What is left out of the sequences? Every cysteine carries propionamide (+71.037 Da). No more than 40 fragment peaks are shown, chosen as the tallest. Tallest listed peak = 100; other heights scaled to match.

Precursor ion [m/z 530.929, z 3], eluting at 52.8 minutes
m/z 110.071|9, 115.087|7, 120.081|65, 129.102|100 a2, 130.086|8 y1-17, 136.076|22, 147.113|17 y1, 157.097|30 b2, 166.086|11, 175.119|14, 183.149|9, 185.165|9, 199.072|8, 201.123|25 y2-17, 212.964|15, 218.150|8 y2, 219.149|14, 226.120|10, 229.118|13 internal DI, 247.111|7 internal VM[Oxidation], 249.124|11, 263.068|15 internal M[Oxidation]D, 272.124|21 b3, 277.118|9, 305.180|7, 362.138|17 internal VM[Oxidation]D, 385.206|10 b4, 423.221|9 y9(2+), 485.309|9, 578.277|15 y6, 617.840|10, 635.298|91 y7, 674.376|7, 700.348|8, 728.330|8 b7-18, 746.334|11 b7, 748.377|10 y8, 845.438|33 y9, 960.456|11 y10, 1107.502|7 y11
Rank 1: GVDIVM[Oxidation]DPLGGSDTAK
Certainty: very strong
Calculated monoisotopic mass: 1589.7607 Da | Bonds covered: 11 of 15 | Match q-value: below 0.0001 | From protein: Synaptic vesicle membrane protein VAT-1 homolog (VAT1, F1MUP9) | Protein positions: 265-280 | Observed mass: 1589.765 Da

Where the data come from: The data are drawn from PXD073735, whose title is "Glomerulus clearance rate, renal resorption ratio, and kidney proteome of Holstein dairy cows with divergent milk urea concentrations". The sample was obtained from Bos taurus. Recorded for this sample: strain: German Holstein; material: kidney cortex and medulla; medium: total mixed ration, 15% crude protein. Digestion of the proteins employed trypsin. The experiment used Q Exactive HF as its mass spectrometer.